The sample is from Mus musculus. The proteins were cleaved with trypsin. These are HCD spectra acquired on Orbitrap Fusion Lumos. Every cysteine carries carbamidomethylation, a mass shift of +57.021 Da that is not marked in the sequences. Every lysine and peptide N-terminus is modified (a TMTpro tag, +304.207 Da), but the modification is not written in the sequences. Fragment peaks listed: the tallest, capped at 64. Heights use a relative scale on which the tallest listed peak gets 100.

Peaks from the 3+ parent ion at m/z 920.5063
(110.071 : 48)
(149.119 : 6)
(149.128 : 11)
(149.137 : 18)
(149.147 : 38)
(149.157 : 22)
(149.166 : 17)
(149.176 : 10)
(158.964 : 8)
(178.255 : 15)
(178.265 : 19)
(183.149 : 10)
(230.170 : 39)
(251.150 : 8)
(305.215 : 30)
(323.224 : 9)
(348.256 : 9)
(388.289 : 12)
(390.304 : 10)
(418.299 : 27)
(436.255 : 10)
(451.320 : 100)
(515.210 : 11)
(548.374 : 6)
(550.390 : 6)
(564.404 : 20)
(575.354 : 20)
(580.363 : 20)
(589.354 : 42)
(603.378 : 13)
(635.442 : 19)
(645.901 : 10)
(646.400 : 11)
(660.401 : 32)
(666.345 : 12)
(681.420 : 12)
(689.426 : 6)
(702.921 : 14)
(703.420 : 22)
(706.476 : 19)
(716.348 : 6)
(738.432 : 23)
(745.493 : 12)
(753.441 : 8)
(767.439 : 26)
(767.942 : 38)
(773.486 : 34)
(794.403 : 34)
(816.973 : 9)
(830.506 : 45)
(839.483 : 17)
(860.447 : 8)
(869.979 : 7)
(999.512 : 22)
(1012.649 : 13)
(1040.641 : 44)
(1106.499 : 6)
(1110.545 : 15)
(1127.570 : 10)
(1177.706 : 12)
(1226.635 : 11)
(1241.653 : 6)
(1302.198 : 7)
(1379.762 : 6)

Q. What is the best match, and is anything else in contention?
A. LGQGIGPIHLNEVQCTGTEK
How sure: 99%

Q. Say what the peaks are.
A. imm H at 110.071, internal-IH at 251.150, intact tag at 305.215, a1 at 390.304, b1 at 418.299, y1 at 451.320, y2 at 580.363, b9++ at 589.354, b3 at 603.378, b10++ at 645.901, b10++ isotope at 646.400, b4 at 660.401, b11++ at 702.921, b11++ isotope at 703.420, y4 at 738.432, a5 at 745.493, b12++ at 767.439, b12++ isotope at 767.942, b5 at 773.486, b13++ at 816.973, b6 at 830.506, y5 at 839.483, y6 at 999.512, a8 at 1012.649, b8 at 1040.641, y7-NH3 at 1110.545, y7 at 1127.570, b9 at 1177.706, y8 at 1226.635

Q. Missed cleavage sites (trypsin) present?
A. Missed cleavages: none.

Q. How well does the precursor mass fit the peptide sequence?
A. The m/z calculates to 920.5050, so the error is +1.4 ppm.

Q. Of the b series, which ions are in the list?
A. b1, b3, b4, b5, b6, b8, b9, b10, b11, b12 and b13.

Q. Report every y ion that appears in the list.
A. y1, y2, y4, y5, y6, y7 and y8.